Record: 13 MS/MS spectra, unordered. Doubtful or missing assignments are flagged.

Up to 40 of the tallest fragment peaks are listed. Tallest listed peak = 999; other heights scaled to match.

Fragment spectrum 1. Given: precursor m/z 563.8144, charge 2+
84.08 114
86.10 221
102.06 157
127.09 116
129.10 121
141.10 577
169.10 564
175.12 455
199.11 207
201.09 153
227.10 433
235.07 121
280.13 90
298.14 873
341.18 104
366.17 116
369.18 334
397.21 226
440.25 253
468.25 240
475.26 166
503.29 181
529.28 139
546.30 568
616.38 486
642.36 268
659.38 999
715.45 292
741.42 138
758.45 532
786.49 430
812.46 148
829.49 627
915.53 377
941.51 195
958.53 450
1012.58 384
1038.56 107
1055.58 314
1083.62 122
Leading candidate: APEAVIAK(+43.01)ER 0.90
Observed mass: 1125.614 Da
Fragment ions:
84.08 114 ?
86.10 221 imm L/I
102.06 157 imm E
127.09 116 ?
129.10 121 ?
141.10 577 a2
169.10 564 b2
175.12 455 y1
199.11 207 int PE-CO
201.09 153 int EA
227.10 433 int PE
235.07 121 ?
280.13 90 b3-H2O
298.14 873 b3
341.18 104 a4
366.17 116 ?
369.18 334 b4
397.21 226 int PEAV
440.25 253 a5
468.25 240 b5
475.26 166 y3
503.29 181 ?
529.28 139 y4-NH3
546.30 568 y4
616.38 486 ?
642.36 268 y5-NH3
659.38 999 y5
715.45 292 ?
741.42 138 y6-NH3
758.45 532 y6
786.49 430 ?
812.46 148 y7-NH3
829.49 627 y7
915.53 377 ?
941.51 195 y8-NH3
958.53 450 y8
1012.58 384 ?
1038.56 107 y9-NH3
1055.58 314 y9
1083.62 122 ?

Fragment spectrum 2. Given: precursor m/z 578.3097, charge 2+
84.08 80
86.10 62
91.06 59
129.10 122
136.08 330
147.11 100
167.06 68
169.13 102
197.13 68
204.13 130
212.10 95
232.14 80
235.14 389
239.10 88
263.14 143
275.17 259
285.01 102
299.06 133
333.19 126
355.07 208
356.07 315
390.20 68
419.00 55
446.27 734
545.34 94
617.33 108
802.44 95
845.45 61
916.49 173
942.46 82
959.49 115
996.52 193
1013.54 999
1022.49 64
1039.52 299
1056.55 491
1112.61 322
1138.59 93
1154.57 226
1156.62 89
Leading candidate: VPNGK(+43.01)NLDAGK 0.90
Observed mass: 1154.605 Da
Fragment ions:
84.08 80 imm K-NH3
86.10 62 imm L/I
91.06 59 ?
129.10 122 y1-H2O
136.08 330 ?
147.11 100 y1
167.06 68 ?
169.13 102 a2
197.13 68 b2
204.13 130 y2
212.10 95 ?
232.14 80 ?
235.14 389 ?
239.10 88 ?
263.14 143 ?
275.17 259 y3
285.01 102 ?
299.06 133 ?
333.19 126 ?
355.07 208 ?
356.07 315 ?
390.20 68 y4
419.00 55 ?
446.27 734 ?
545.34 94 ?
617.33 108 y6
802.44 95 ?
845.45 61 y8
916.49 173 ?
942.46 82 y9-NH3
959.49 115 y9
996.52 193 ?
1013.54 999 ?
1022.49 64 ?
1039.52 299 y10-NH3
1056.55 491 y10
1112.61 322 ?
1138.59 93 ?
1154.57 226 ?
1156.62 89 ?

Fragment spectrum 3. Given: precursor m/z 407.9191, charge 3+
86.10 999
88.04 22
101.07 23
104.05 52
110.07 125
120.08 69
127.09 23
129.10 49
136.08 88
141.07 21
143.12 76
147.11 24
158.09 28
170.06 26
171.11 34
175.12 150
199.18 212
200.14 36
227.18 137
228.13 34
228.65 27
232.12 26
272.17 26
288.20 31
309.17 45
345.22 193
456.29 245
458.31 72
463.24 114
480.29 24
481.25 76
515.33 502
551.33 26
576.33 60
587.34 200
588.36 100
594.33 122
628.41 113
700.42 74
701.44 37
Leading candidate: HK(+43.01)ATLLGLGLR 0.80; or (+43.01)-HKATLLGLGLR 0.10
These differ only in where the modification sits.
Protein's organism: Enterobacter cloacae
Observed mass: 1220.735 Da
Fragment ions (first sequence):
86.10 999 imm L/I
88.04 22 ?
101.07 23 ?
104.05 52 ?
110.07 125 imm H
120.08 69 ?
127.09 23 ?
129.10 49 ?
136.08 88 ?
141.07 21 ?
143.12 76 int LG-CO
147.11 24 ?
158.09 28 y1-NH3
170.06 26 ?
171.11 34 int LG
175.12 150 y1
199.18 212 int LL-CO
200.14 36 ?
227.18 137 int LL
228.13 34 int GLG
228.65 27 ?
232.12 26 b4-H2O(2+)
272.17 26 ?
288.20 31 y2
309.17 45 b2
345.22 193 y3
456.29 245 ?
458.31 72 y4
463.24 114 b4-H2O
480.29 24 ?
481.25 76 b4
515.33 502 y5
551.33 26 ?
576.33 60 b5-H2O
587.34 200 ?
588.36 100 ?
594.33 122 b5
628.41 113 y6
700.42 74 ?
701.44 37 ?

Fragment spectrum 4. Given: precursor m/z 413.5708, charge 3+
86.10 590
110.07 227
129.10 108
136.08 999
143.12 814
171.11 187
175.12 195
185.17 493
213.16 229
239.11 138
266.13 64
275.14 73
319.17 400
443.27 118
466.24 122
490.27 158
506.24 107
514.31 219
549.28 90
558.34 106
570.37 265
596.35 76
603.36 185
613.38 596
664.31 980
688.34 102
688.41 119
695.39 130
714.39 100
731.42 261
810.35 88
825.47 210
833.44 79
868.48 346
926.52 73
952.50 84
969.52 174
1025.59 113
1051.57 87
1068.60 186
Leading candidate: GLVTHQLSGK(+43.01)R 0.85; or other 0.15
Protein's organism: Enterobacter cloacae
Observed mass: 1237.691 Da
Fragment ions:
86.10 590 imm L/I
110.07 227 imm H
129.10 108 ?
136.08 999 ?
143.12 814 a2
171.11 187 b2
175.12 195 y1
185.17 493 ?
213.16 229 ?
239.11 138 ?
266.13 64 ?
275.14 73 ?
319.17 400 ?
443.27 118 ?
466.24 122 int VTHQ
490.27 158 y4
506.24 107 ?
514.31 219 ?
549.28 90 ?
558.34 106 ?
570.37 265 ?
596.35 76 ?
603.36 185 y5
613.38 596 ?
664.31 980 ?
688.34 102 ?
688.41 119 ?
695.39 130 ?
714.39 100 y6-NH3
731.42 261 y6
810.35 88 ?
825.47 210 ?
833.44 79 ?
868.48 346 y7
926.52 73 ?
952.50 84 y8-NH3
969.52 174 y8
1025.59 113 ?
1051.57 87 y9-NH3
1068.60 186 y9

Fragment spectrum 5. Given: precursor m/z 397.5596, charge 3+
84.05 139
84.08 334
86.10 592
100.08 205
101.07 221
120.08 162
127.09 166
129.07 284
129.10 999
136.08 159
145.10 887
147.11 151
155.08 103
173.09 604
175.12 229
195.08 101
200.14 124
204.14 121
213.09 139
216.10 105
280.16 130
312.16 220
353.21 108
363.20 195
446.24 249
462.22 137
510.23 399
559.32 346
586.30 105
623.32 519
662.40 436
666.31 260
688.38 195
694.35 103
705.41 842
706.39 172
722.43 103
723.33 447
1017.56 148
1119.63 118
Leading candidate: ATNAKPVYK(+43.01)R 0.40; or other 0.60
Observed mass: 1189.657 Da
Fragment ions:
84.05 139 ?
84.08 334 imm K-NH3
86.10 592 ?
100.08 205 ?
101.07 221 ?
120.08 162 ?
127.09 166 ?
129.07 284 ?
129.10 999 ?
136.08 159 imm Y
145.10 887 a2
147.11 151 ?
155.08 103 b2-H2O
173.09 604 b2
175.12 229 y1
195.08 101 ?
200.14 124 ?
204.14 121 ?
213.09 139 ?
216.10 105 ?
280.16 130 ?
312.16 220 ?
353.21 108 y5(2+)
363.20 195 ?
446.24 249 ?
462.22 137 ?
510.23 399 ?
559.32 346 ?
586.30 105 ?
623.32 519 ?
662.40 436 ?
666.31 260 ?
688.38 195 y5-NH3
694.35 103 ?
705.41 842 y5
706.39 172 ?
722.43 103 ?
723.33 447 ?
1017.56 148 ?
1119.63 118 y9

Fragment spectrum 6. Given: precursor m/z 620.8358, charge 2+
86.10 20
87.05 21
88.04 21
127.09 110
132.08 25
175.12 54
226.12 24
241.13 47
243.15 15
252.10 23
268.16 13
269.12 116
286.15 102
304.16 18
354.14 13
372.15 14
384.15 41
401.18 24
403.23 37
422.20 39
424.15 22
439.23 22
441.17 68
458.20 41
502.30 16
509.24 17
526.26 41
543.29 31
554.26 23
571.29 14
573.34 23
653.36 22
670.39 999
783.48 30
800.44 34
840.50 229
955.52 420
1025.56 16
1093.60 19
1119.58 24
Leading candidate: NK(+43.01)DGIPAVVER 0.80; or (+43.01)-NKDGIPAVVER 0.10
These differ only in where the modification sits.
Protein's organism: Enterobacter cloacae
Observed mass: 1239.657 Da
Fragment ions (first sequence):
86.10 20 imm L/I
87.05 21 a1
88.04 21 imm D
127.09 110 ?
132.08 25 ?
175.12 54 y1
226.12 24 ?
241.13 47 ?
243.15 15 ?
252.10 23 ?
268.16 13 int GIP
269.12 116 b2-NH3
286.15 102 b2
304.16 18 y2
354.14 13 ?
372.15 14 ?
384.15 41 b3-NH3
401.18 24 b3
403.23 37 y3
422.20 39 ?
424.15 22 ?
439.23 22 ?
441.17 68 b4-NH3
458.20 41 b4
502.30 16 y4
509.24 17 ?
526.26 41 ?
543.29 31 a5
554.26 23 b5-NH3
571.29 14 b5
573.34 23 y5
653.36 22 y6-NH3
670.39 999 y6
783.48 30 y7
800.44 34 ?
840.50 229 y8
955.52 420 y9
1025.56 16 ?
1093.60 19 ?
1119.58 24 ?

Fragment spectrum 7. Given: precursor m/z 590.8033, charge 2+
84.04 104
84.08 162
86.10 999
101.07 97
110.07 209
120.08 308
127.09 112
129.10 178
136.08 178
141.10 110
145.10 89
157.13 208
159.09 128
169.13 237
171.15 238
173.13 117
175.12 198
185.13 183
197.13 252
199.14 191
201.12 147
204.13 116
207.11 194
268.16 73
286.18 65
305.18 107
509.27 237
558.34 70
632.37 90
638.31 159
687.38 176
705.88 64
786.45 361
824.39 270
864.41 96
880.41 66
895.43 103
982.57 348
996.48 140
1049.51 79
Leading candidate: no confident match
Observed mass: 1179.592 Da

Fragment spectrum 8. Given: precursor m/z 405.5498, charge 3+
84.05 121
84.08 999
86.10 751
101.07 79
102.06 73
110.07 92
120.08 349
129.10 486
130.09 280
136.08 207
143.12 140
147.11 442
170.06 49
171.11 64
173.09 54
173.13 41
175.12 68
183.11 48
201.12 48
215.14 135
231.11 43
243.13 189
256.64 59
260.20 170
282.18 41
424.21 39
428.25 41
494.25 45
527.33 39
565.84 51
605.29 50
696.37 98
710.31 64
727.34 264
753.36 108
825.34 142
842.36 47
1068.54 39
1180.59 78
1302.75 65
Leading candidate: KAVEFQDILK plus an aluminium ion in place of three protons (+23.958 Da), site not determined 0.90
Observed mass: 1213.628 Da
Fragment ions:
84.05 121 imm E-H2O
84.08 999 imm K-NH3
86.10 751 imm L/I
101.07 79 imm Q
102.06 73 imm E
110.07 92 ?
120.08 349 imm F
129.10 486 y1-H2O
130.09 280 y1-NH3
136.08 207 ?
143.12 140 ?
147.11 442 y1
170.06 49 ?
171.11 64 ?
173.09 54 ?
173.13 41 ?
175.12 68 ?
183.11 48 b2-NH3
201.12 48 ?
215.14 135 ?
231.11 43 ?
243.13 189 ?
256.64 59 y4(2+)
260.20 170 y2
282.18 41 b3-NH3
424.21 39 ?
428.25 41 b4
494.25 45 y4-H2O
527.33 39 ?
565.84 51 ?
605.29 50 ?
696.37 98 ?
710.31 64 ?
727.34 264 ?
753.36 108 ?
825.34 142 b7-NH3
842.36 47 b7
1068.54 39 b9
1180.59 78 ?
1302.75 65 ?

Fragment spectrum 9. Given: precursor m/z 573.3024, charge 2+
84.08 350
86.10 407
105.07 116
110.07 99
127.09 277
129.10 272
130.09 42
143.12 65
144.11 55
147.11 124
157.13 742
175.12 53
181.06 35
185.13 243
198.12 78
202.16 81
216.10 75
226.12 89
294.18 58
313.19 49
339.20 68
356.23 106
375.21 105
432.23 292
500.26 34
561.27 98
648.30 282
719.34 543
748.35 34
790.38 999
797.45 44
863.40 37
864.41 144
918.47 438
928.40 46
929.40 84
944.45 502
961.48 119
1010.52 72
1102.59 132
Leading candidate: AIK(+43.01)AASEGPMK 0.90
Protein's organism: Enterobacter cloacae
Observed mass: 1144.590 Da
Fragment ions:
84.08 350 imm K-NH3
86.10 407 imm L/I
105.07 116 ?
110.07 99 ?
127.09 277 ?
129.10 272 y1-H2O
130.09 42 y1-NH3
143.12 65 ?
144.11 55 ?
147.11 124 y1
157.13 742 a2
175.12 53 ?
181.06 35 ?
185.13 243 b2
198.12 78 ?
202.16 81 ?
216.10 75 ?
226.12 89 ?
294.18 58 ?
313.19 49 ?
339.20 68 b3-NH3
356.23 106 b3
375.21 105 y3
432.23 292 y4
500.26 34 ?
561.27 98 y5
648.30 282 y6
719.34 543 y7
748.35 34 ?
790.38 999 y8
797.45 44 ?
863.40 37 ?
864.41 144 ?
918.47 438 ?
928.40 46 ?
929.40 84 ?
944.45 502 y9-NH3
961.48 119 y9
1010.52 72 ?
1102.59 132 ?

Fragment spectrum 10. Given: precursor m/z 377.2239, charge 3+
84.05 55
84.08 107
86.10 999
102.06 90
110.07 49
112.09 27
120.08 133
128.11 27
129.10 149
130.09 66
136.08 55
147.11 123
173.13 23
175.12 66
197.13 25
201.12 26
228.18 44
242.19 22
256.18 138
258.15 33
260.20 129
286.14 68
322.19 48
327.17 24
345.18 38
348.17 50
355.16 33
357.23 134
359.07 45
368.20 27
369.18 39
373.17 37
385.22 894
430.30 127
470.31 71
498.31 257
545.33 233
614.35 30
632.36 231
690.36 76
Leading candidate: RVEISN(+0.98)GLLK 0.99
Observed mass: 1128.650 Da
Fragment ions:
84.05 55 imm E-H2O
84.08 107 imm K-NH3
86.10 999 imm L/I
102.06 90 imm E
110.07 49 ?
112.09 27 imm R-NH3
120.08 133 ?
128.11 27 ?
129.10 149 y1-H2O
130.09 66 y1-NH3
136.08 55 ?
147.11 123 y1
173.13 23 int IS-CO
175.12 66 ?
197.13 25 ?
201.12 26 int IS
228.18 44 a2
242.19 22 y2-H2O
256.18 138 b2
258.15 33 ?
260.20 129 y2
286.14 68 int N(+0.98)GL
322.19 48 ?
327.17 24 ?
345.18 38 ?
348.17 50 ?
355.16 33 ?
357.23 134 a3
359.07 45 ?
368.20 27 b3-NH3
369.18 39 ?
373.17 37 int ISN(+0.98)G
385.22 894 b3
430.30 127 y4
470.31 71 a4
498.31 257 b4
545.33 233 y5
614.35 30 y6-H2O
632.36 231 y6
690.36 76 ?

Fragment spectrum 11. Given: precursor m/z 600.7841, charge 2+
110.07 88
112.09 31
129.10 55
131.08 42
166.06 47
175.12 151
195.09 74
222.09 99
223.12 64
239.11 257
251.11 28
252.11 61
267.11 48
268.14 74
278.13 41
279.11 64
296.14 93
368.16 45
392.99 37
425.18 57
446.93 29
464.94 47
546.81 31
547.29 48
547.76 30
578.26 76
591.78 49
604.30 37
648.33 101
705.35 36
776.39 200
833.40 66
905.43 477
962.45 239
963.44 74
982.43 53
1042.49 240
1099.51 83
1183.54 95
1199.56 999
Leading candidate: TH(+57.02)EQTTAAER 0.60; or THE(+57.02)QTTAAER 0.10; or other 0.30
These differ only in where the modification sits.
Observed mass: 1199.554 Da
Fragment ions (first sequence):
110.07 88 imm H
112.09 31 imm R-NH3
129.10 55 ?
131.08 42 ?
166.06 47 ?
175.12 151 y1
195.09 74 ?
222.09 99 ?
223.12 64 ?
239.11 257 ?
251.11 28 ?
252.11 61 ?
267.11 48 ?
268.14 74 a2
278.13 41 b2-H2O
279.11 64 ?
296.14 93 b2
368.16 45 ?
392.99 37 ?
425.18 57 b3
446.93 29 ?
464.94 47 ?
546.81 31 ?
547.29 48 y5
547.76 30 ?
578.26 76 ?
591.78 49 precursor-H2O(2+)
604.30 37 ?
648.33 101 y6
705.35 36 ?
776.39 200 y7
833.40 66 ?
905.43 477 y8
962.45 239 ?
963.44 74 ?
982.43 53 ?
1042.49 240 ?
1099.51 83 y9
1183.54 95 ?
1199.56 999 ?

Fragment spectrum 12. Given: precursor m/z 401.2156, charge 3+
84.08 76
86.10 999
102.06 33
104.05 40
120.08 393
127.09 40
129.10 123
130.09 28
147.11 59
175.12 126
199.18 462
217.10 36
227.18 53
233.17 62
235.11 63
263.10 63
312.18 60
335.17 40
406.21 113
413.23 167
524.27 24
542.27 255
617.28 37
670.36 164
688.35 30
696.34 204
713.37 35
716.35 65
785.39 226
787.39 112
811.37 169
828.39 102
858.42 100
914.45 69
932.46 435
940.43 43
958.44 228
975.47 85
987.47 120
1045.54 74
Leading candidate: LIFDK(+43.01)ETHR 0.75; or (+43.01)-LIFDKETHR 0.10; or other 0.15
These differ only in where the modification sits.
Observed mass: 1200.625 Da
Fragment ions (first sequence):
84.08 76 ?
86.10 999 imm L/I
102.06 33 imm E
104.05 40 ?
120.08 393 imm F
127.09 40 ?
129.10 123 ?
130.09 28 ?
147.11 59 ?
175.12 126 y1
199.18 462 a2
217.10 36 ?
227.18 53 b2
233.17 62 ?
235.11 63 int FD-CO
263.10 63 int FD
312.18 60 y2
335.17 40 ?
406.21 113 ?
413.23 167 y3
524.27 24 ?
542.27 255 y4
617.28 37 ?
670.36 164 ?
688.35 30 ?
696.34 204 y5-NH3
713.37 35 y5
716.35 65 ?
785.39 226 ?
787.39 112 ?
811.37 169 y6-NH3
828.39 102 y6
858.42 100 ?
914.45 69 ?
932.46 435 ?
940.43 43 ?
958.44 228 y7-NH3
975.47 85 y7
987.47 120 ?
1045.54 74 ?

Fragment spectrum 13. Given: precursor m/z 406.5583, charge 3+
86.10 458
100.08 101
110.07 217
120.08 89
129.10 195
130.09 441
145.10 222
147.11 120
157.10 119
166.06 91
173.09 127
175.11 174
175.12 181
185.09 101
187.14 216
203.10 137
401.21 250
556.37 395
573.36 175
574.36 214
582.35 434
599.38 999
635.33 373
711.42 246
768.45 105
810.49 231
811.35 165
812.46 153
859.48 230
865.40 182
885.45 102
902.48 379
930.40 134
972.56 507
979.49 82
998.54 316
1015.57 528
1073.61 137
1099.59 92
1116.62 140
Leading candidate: TTLSTDPK(+43.01)RR 0.85; or other 0.15
Observed mass: 1216.653 Da
Fragment ions:
86.10 458 imm L/I
100.08 101 ?
110.07 217 ?
120.08 89 ?
129.10 195 ?
130.09 441 ?
145.10 222 ?
147.11 120 ?
157.10 119 ?
166.06 91 ?
173.09 127 ?
175.11 174 a2
175.12 181 y1
185.09 101 b2-H2O
187.14 216 ?
203.10 137 b2
401.21 250 ?
556.37 395 ?
573.36 175 ?
574.36 214 ?
582.35 434 y4-NH3
599.38 999 y4
635.33 373 ?
711.42 246 ?
768.45 105 ?
810.49 231 ?
811.35 165 ?
812.46 153 ?
859.48 230 ?
865.40 182 ?
885.45 102 y7-NH3
902.48 379 y7
930.40 134 ?
972.56 507 ?
979.49 82 ?
998.54 316 y8-NH3
1015.57 528 y8
1073.61 137 ?
1099.59 92 y9-NH3
1116.62 140 y9

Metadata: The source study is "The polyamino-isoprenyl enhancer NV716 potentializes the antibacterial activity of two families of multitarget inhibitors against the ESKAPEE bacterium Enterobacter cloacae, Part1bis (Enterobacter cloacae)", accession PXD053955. The sample derives from Enterobacter cloacae. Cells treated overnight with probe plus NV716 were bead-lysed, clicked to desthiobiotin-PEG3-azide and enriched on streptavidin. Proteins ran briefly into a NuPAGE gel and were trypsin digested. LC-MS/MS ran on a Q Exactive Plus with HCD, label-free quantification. Proteins were cut into peptides with trypsin. Spectra were acquired on Q Exactive Plus. Where isotope peaks gave a fragment's charge, it was converted to its singly charged m/z.